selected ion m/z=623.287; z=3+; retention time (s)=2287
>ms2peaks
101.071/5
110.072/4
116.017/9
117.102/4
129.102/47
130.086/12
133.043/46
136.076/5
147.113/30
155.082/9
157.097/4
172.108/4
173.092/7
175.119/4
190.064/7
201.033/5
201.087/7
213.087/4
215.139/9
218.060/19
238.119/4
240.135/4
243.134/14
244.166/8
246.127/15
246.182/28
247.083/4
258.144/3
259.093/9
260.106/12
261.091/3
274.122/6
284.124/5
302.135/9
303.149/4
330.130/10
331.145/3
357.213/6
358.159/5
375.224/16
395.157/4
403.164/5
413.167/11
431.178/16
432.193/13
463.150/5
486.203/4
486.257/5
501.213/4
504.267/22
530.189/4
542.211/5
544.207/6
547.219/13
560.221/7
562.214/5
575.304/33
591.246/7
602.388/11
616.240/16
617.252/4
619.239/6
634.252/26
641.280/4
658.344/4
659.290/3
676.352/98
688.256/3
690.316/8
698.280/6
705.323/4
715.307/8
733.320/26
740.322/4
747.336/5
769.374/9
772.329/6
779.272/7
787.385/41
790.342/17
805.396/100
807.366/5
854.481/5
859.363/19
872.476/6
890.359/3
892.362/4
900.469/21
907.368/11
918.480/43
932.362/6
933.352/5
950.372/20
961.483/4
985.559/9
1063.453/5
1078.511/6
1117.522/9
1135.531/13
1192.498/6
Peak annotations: 129.10 (y1-H2O); 130.09 (y1-NH3); 133.04 (imm(C(cam))); 147.11 (y1); 155.08 (internal TA-H2O); 157.10 (internal VG); 172.11 (b1); 173.09 (internal TA); 190.06 (internal GC[+57.0215]-CO); 201.09 (internal AE); 215.14 (internal LE-CO); 218.06 (internal GC[+57.0215]); 243.13 (internal LE); 246.13 (internal C[+57.0215]L-CO); 246.18 (y2); 259.09 (internal EE); 261.09 (internal ME); 274.12 (internal C[+57.0215]L); 284.12 (internal DSV-H2O); 302.14 (internal DSV); 303.15 (b2); 330.13 (internal AEE); 331.15 (internal GC[+57.0215]L); 357.21 (y3-H2O); 358.16 (b6-H2O++); 375.22 (y3); 403.16 (internal C[+57.0215]LE); 431.18 (internal EDSV); 432.19 (b3); 463.15 (internal MEDS); 486.26 (y4-H2O); 504.27 (y4); 530.19 (b4-NH3); 547.22 (b4); 575.30 (y5); 616.24 (b5-H2O); 634.25 (b5); 658.34 (y6-H2O); 676.35 (y6); 705.32 (a6); 715.31 (b6-H2O); 733.32 (b6); 772.33 (b7-H2O); 787.39 (y7-H2O); 790.34 (b7); 805.40 (y7); 900.47 (y8-H2O); 918.48 (y8); 932.36 (b8-H2O); 933.35 (b8-NH3); 950.37 (b8); 1063.45 (b9); 1078.51 (y9); 1117.52 (y10-H2O); 1135.53 (y10); 1192.50 (b10)
Potential peptides:
1. [+43.0058]-KMEDSVGC[+57.0215]LETAEEVK (99%)
Modifications: carbamylation on the N-terminus and carbamidomethylation on C8
Chemical formula: C75H126N20O31S2
Explained intensity: 78%
Source protein: Myosin-9 (MYH9, P35579)
Position in protein: 1372-1387
Order taken from the database: none

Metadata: Organism(s): Homo sapiens. The sample: clinical group: histologically normal; time: adult; material: CD4+ T cells; extract: basic reversed-phase peptide fractionation; method: basic reversed-phase fractionation, LTQ Orbitrap Velos; fraction: 08. Digestion of the proteins employed trypsin. Which fragmentation method? HCD.